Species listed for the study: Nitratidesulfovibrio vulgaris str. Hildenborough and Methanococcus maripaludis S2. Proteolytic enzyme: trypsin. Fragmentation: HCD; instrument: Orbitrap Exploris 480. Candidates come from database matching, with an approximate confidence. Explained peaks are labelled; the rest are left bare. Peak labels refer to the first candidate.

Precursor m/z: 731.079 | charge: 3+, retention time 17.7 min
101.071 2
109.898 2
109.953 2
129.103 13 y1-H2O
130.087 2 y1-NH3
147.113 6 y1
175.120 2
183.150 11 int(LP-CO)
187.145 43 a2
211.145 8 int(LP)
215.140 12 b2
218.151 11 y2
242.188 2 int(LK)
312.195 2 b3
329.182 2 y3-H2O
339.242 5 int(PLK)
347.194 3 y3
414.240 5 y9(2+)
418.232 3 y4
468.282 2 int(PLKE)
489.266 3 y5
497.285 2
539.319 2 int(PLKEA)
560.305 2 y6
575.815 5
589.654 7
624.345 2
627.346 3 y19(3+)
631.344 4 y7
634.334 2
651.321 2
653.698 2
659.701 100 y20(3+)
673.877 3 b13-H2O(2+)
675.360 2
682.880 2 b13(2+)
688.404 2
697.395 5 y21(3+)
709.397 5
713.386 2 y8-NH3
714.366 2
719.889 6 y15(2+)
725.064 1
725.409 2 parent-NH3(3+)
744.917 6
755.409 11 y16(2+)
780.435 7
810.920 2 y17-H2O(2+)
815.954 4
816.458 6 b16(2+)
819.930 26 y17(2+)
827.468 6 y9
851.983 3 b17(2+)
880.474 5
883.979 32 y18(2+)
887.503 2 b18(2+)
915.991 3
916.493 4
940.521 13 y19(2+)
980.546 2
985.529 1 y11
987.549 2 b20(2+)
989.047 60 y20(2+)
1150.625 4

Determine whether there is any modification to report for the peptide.
No, there is none to report.

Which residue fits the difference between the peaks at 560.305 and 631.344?
The difference is 71.039, which corresponds to alanine (A), residue mass 71.037.

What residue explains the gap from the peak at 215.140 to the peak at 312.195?
Taking the difference yields 97.055, in agreement with proline (P), residue mass 97.053.

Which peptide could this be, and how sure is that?
TLPLKEAPRAESAPVAAAAEAK, confident